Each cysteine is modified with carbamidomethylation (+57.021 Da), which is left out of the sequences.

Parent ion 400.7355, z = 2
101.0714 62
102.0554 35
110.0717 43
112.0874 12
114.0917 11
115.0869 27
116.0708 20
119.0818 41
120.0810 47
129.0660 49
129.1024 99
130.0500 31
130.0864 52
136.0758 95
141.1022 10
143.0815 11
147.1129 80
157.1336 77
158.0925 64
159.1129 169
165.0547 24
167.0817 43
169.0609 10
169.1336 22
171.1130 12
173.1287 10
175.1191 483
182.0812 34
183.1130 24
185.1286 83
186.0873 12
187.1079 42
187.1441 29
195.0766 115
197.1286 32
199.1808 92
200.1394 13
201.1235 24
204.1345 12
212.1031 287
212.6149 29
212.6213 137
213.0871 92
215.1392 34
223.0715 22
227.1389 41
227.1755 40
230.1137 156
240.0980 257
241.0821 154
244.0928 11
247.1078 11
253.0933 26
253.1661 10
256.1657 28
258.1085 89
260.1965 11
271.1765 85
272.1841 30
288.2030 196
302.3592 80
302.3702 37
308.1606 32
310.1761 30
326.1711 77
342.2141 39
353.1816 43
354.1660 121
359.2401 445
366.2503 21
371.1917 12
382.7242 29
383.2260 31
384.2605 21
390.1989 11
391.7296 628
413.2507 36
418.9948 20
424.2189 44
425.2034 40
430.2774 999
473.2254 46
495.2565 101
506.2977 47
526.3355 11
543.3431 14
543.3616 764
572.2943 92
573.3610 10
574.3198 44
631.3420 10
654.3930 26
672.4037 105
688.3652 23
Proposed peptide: QEIAALR - 99%
Modified residues: none
Molecular formula: C34H61N11O11
Monoisotopic mass: 799.4552 Da
Precursor mass error: +1.6 ppm
Order taken from the database: none
Interpreted peaks: {"a1": 101.0714, "immonium E": 102.0554, "immonium R-17": 112.0874, "internal AA-28": 115.0869, "internal AA": 143.0815, "internal IA-28": 157.1336, "y1-17": 158.0925, "y1": 175.1191, "internal IA": 185.1286, "a2": 230.1137, "b2-18": 240.0980, "b2-17": 241.0821, "internal IAA": 256.1657, "b2": 258.1085, "y2-17": 271.1765, "y5^2": 272.1841, "y2": 288.2030, "y3-17": 342.2141, "b3-18": 353.1816, "b3-17": 354.1660, "y3": 359.2401, "b3": 371.1917, "p-18^2": 391.7296, "y4-17": 413.2507, "b4-18": 424.2189, "b4-17": 425.2034, "y4": 430.2774, "b5-18": 495.2565, "y5-17": 526.3355, "y5": 543.3616, "y6-18": 654.3930, "y6": 672.4037}

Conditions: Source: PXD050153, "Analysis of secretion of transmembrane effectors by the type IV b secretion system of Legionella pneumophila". This sample is of Legionella pneumophila origin. The digestion used trypsin. The instrument was Q Exactive, and the fragmentation method was HCD.